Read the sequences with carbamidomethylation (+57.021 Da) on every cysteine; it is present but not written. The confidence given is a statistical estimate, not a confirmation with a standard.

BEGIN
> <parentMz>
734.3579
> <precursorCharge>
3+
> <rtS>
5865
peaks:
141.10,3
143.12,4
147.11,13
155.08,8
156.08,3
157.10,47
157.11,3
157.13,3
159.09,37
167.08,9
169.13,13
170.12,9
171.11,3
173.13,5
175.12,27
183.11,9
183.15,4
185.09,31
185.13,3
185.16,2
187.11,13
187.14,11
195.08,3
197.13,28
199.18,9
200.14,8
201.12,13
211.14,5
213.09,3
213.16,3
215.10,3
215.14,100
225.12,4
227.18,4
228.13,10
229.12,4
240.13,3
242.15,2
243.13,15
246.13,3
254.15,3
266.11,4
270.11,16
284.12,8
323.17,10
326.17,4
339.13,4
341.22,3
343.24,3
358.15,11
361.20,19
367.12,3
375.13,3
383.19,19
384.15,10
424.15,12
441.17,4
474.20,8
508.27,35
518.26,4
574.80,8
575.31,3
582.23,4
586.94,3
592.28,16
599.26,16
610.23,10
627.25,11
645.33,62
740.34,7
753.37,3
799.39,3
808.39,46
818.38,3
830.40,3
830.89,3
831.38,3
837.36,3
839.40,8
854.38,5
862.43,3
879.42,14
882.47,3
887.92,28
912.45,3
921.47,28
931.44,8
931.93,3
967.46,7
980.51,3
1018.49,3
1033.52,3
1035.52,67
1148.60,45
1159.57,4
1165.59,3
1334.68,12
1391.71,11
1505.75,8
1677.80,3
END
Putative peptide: EIPSPGDNGWINLYHFWR - 0.99
Precursor mass error: +1.3 ppm
Matched intensity: 69%
Bonds covered: 15 of 17
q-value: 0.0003
Ion assignments: a2 = 215.14, y7 = 1035.52, y4 = 645.33, PS-CO internal = 157.10, y5 = 808.39, y8 = 1148.60, W immonium = 159.09, y3 = 508.27, PS internal = 185.09, y6 = 921.47, y14²⁺ = 887.92, y1 = 175.12, y2 = 361.20, PGD internal = 270.11, b2 = 243.13, y14-NH3²⁺ = 879.42, y9 = 1334.68, NGW internal = 358.15, PGDNGW internal = 627.25, y10 = 1391.71, PGDN internal = 384.15, y4²⁺ = 323.17, IN internal = 228.13, PS-H2O internal = 167.08, y13²⁺ = 839.40, y8²⁺ = 574.80, IN-CO internal = 200.14, y11 = 1505.75, PG internal = 155.08, y15²⁺ = 931.44, IP internal = 211.14, PGDNG internal = 441.17, y7²⁺ = 518.26, IP-CO internal = 183.15, b2-H2O = 225.12, y13-NH3²⁺ = 830.89, y13 = 1677.80, y7-NH3 = 1018.49, INL internal = 341.22, y11²⁺ = 753.37, y1-H2O = 157.11, y13-H2O²⁺ = 830.40

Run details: Origin (species): Equus caballus. Protease: trypsin. Tandem mass spectra were obtained by HCD.